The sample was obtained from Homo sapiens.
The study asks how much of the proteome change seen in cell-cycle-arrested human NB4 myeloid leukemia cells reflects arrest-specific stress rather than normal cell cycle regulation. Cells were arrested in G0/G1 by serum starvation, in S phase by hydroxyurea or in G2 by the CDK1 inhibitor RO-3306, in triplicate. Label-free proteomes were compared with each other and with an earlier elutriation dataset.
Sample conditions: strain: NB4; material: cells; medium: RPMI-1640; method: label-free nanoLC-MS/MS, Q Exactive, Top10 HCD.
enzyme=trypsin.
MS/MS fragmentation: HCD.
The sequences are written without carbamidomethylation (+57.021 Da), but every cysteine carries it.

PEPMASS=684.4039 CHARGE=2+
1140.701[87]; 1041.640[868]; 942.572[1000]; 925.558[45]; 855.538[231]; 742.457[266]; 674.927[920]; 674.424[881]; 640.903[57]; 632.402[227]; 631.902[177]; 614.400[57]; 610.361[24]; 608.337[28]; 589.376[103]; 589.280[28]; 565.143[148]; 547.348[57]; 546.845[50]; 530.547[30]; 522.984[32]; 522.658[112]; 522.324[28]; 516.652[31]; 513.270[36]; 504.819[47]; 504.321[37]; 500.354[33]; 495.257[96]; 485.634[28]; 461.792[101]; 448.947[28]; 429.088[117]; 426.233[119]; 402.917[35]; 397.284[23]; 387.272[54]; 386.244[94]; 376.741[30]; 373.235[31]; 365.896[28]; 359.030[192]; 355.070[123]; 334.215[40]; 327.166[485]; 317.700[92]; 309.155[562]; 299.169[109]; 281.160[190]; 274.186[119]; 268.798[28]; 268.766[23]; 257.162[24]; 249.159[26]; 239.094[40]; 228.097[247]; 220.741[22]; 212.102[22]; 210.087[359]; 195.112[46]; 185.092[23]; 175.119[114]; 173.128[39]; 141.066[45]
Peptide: (carb)-PSVVSLQNLIVR, near certain
Modifications: carbamylation on the N-terminus; Formula: C60H106N18O18; Calculated monoisotopic mass: 1366.7932 Da; Explained intensity: 53%; Bonds covered: 11 of 11; Protein match: Rho guanine nucleotide exchange factor 2 (ARHGEF2, Q92974); Protein's organism: Homo sapiens; Neutral mass: 1366.793 Da
Annotated peaks: y1 175.12 | y2 274.19 | y3 387.27 | y4 500.35 | y5 614.40 | y6 742.46 | y7 855.54 | y8 942.57 | y9 1041.64 | y10 1140.70 | b1 141.07 | b2 228.10 | b3 327.17 | b4 426.23 | b5 513.27 | y2-NH3 257.16 | b2-H2O 210.09 | b3-H2O 309.16 | b5-H2O 495.26 | b6-H2O 608.34 | a3 299.17